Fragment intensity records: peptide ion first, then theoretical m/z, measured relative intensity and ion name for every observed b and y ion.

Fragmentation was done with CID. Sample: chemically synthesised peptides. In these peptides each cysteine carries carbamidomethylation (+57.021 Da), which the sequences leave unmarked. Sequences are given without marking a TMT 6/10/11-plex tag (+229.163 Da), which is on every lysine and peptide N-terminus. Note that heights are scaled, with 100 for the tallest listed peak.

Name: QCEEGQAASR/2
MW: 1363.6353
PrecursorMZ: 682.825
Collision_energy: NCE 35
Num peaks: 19
262.15 3 y(2)
333.19 4 y(3)
358.23 36 b(1)
359.68 5 y(7)^2
404.23 9 y(4)
504.21 2 y(9)^2
518.26 26 b(2)
532.28 4 y(5)
589.31 100 y(6)
647.30 84 b(3)
718.35 49 y(7)
776.34 100 b(4)
833.37 8 b(5)
847.39 23 y(8)
961.42 43 b(6)
1007.42 65 y(9)
1032.46 35 b(7)
1103.50 34 b(8)
1190.53 28 b(9)

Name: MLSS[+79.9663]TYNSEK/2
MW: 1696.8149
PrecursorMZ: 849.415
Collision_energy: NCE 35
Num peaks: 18
361.21 33 b(1)
376.28 90 y(1)
474.29 71 b(2)
505.32 33 y(2)
561.33 52 b(3)
592.35 48 y(3)
612.77 10 y(8)^2
706.39 48 y(4)
728.33 19 b(4)
829.37 14 b(5)
869.46 29 y(5)
970.50 100 y(6)
992.44 10 b(6)
1106.48 19 b(7)
1137.50 14 y(7)
1224.53 33 y(8)
1322.55 19 b(9)
1337.62 10 y(9)

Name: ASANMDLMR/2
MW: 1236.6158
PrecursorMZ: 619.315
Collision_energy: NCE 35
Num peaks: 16
175.12 2 y(1)
301.21 6 b(1)
306.16 1 y(2)
388.24 4 b(2)
419.24 73 y(3)
459.28 3 b(3)
534.27 8 y(4)
573.32 8 b(4)
665.31 2 y(5)
704.36 8 b(5)
779.35 3 y(6)
819.39 100 b(6)
850.39 5 y(7)
932.47 18 b(7)
937.42 14 y(8)
1063.51 12 b(8)

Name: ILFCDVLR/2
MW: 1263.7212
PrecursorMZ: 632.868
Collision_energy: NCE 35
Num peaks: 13
288.20 2 y(2)
343.25 17 b(1)
387.27 61 y(3)
456.34 15 b(2)
502.30 2 y(4)
603.41 10 b(3)
662.33 6 y(5)
763.44 4 b(4)
809.40 16 y(6)
878.46 100 b(5)
922.48 41 y(7)
977.53 24 b(6)
1090.62 18 b(7)

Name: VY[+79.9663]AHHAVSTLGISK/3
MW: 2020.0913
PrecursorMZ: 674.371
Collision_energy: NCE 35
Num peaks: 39
232.16 1 y(2)^2
288.70 4 y(3)^2
317.21 3 y(4)^2
329.24 6 b(1)
373.75 3 y(5)^2
376.28 48 y(1)
390.69 2 b(4)^2
424.28 2 y(6)^2
459.22 26 b(5)^2
463.31 44 y(2)
467.79 3 y(7)^2
494.73 46 b(6)^2
517.33 12 y(8)^2
544.27 83 b(7)^2
552.84 8 y(9)^2
572.27 12 b(2)
576.39 30 y(3)
587.78 24 b(8)^2
621.37 26 y(10)^2
633.41 100 y(4)
638.31 35 b(9)^2
643.31 64 b(3)
689.90 5 y(11)^2
694.85 11 b(10)^2
723.36 51 b(11)^2
725.42 4 y(12)^2
746.50 23 y(5)
779.90 27 b(12)^2
780.36 41 b(4)
823.42 14 b(13)^2
846.94 6 y(13)^2
847.55 14 y(6)
917.42 7 b(5)
934.58 31 y(7)
988.46 4 b(6)
1033.65 11 y(8)
1087.53 2 b(7)
1104.68 6 y(9)
1174.56 4 b(8)

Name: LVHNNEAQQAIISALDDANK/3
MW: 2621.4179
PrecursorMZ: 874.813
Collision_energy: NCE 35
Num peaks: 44
376.28 9 y(1)
442.32 1 b(2)
468.76 1 b(6)^2
490.32 18 y(2)
504.28 2 b(7)^2
531.79 2 y(8)^2
561.36 15 y(3)
568.31 6 b(8)^2
579.38 4 b(3)
588.33 3 y(9)^2
632.34 16 b(9)^2
644.87 3 y(10)^2
667.85 68 b(10)^2
676.38 20 y(4)
680.39 1 y(11)^2
693.42 1 b(4)
724.40 100 b(11)^2
744.42 2 y(12)^2
780.94 87 b(12)^2
791.41 50 y(5)
807.47 4 b(5)
808.45 2 y(13)^2
824.45 32 b(13)^2
843.96 3 y(14)^2
859.97 11 b(14)^2
904.49 37 y(6)
916.52 43 b(15)^2
974.03 15 b(16)^2
975.53 21 y(7)
1007.55 6 b(7)
1022.53 1 y(17)^2
1031.54 36 b(17)^2
1062.56 40 y(8)
1067.06 27 b(18)^2
1124.08 39 b(19)^2
1135.61 3 b(8)
1140.59 2 y(19)^2
1175.65 22 y(9)
1263.66 1 b(9)
1288.73 6 y(10)
1334.70 2 b(10)
1359.77 2 y(11)
1447.79 4 b(11)
1487.83 1 y(12)

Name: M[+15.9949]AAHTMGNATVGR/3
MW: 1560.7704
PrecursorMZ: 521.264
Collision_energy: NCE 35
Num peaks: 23
175.12 3 y(1)
232.14 3 y(2)
328.67 47 b(4)^2
331.21 6 y(3)
377.21 3 b(1)
379.20 69 b(5)^2
432.26 25 y(4)
444.72 16 b(6)^2
448.24 12 b(2)
453.73 12 y(9)^2
473.23 16 b(7)^2
503.29 34 y(5)
530.25 16 b(8)^2
565.77 16 b(9)^2
593.29 3 y(12)^2
616.29 6 b(10)^2
617.34 22 y(6)
656.34 28 b(4)
674.36 100 y(7)
694.34 9 b(12)^2
757.39 3 b(5)
805.40 44 y(8)
906.45 28 y(9)

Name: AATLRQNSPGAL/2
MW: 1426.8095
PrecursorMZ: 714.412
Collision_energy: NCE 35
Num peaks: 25
260.16 2 y(3)
301.21 12 b(1)
357.21 23 y(4)
372.24 14 b(2)
435.77 3 b(6)^2
444.25 9 y(5)
473.29 11 b(3)
492.79 13 b(7)^2
528.79 1 y(10)^2
536.31 34 b(8)^2
558.29 3 y(6)
584.84 8 b(9)^2
586.38 12 b(4)
613.35 45 b(10)^2
648.86 100 b(11)^2
686.35 2 y(7)
742.48 8 b(5)
842.45 10 y(8)
870.54 3 b(6)
955.53 9 y(9)
984.58 9 b(7)
1056.58 16 y(10)
1071.61 24 b(8)
1127.62 23 y(11)
1225.69 1 b(10)

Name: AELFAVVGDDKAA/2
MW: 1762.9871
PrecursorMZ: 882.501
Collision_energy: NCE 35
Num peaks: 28
301.21 12 b(1)
403.22 1 y(6)^2
430.25 25 b(2)
452.75 1 y(7)^2
502.28 2 y(8)^2
518.35 53 y(3)
537.80 2 y(9)^2
543.33 31 b(3)
633.38 38 y(4)
667.88 3 y(11)^2
690.40 40 b(4)
732.40 5 y(12)^2
748.40 11 y(5)
761.44 57 b(5)
802.46 39 b(11)^2
805.43 66 y(6)
837.98 28 b(12)^2
860.51 100 b(6)
904.49 45 y(7)
959.58 47 b(7)
1003.56 32 y(8)
1016.60 10 b(8)
1074.60 34 y(9)
1131.62 31 b(9)
1221.67 29 y(10)
1246.65 35 b(10)
1334.75 13 y(11)
1463.79 6 y(12)

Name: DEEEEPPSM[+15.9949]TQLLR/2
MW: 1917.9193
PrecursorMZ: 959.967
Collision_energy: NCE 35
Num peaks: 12
345.20 10 b(1)
474.24 8 b(2)
529.35 3 y(4)
603.28 15 b(3)
630.39 3 y(5)
732.32 26 b(4)
861.37 100 b(5)
1058.57 45 y(9)
1187.61 5 y(10)
1316.65 3 y(11)
1574.74 2 y(13)
1744.81 2 b(13)